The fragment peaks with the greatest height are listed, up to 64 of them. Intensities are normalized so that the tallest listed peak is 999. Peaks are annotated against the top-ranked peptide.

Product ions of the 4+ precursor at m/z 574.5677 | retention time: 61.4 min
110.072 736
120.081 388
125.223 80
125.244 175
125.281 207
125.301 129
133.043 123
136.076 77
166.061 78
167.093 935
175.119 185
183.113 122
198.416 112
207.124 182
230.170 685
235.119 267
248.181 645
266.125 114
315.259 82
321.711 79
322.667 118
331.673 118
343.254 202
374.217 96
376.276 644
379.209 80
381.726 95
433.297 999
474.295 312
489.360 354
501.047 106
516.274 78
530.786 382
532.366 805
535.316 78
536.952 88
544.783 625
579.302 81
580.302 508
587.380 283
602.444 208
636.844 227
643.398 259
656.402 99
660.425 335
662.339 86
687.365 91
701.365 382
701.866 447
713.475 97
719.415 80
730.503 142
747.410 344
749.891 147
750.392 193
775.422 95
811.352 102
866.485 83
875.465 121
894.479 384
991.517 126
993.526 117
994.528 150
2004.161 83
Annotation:
ion	m/z
y1	376.276
y2	433.297
y3	532.366
y4	660.425
b1	343.254
b2	474.295
b3	587.380
b4	747.410
b5	894.479
b6 2+	544.783
b7 2+	580.302
b8 2+	636.844
b9 2+	701.365
b10 2+	749.891
y4-NH3	643.398
a1	315.259
a4	719.415
a5	866.485
internal PH-CO	207.124
internal PH	235.119
internal H[+57.0215]A	266.125
internal H[+57.0215]AL	379.209
immonium H	110.072
immonium F	120.081
immonium C(cam)	133.043
whole tag	230.170
b9 2+ iso1	701.866
b10 2+ iso1	750.392
Rank 1: [+229.1629]-IMIC[+57.0215]FH[+57.0215]ALEPHQVGK[+229.1629]
Estimated confidence: 75%
Observed mass: 2294.242 Da

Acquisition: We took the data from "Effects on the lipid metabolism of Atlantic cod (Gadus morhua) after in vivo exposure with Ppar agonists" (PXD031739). Species of origin: Gadus morhua. Juvenile male Atlantic cod were injected with the Ppar agonists WY-14,643 or GW501516 at low and high dose, or with solvent control. Liver proteomics with TMT 10-plex labelling was used to study effects on lipid metabolism. Sample details: material: liver. The protein sample was treated with trypsin for digestion. How were the spectra acquired? On Q Exactive, using HCD.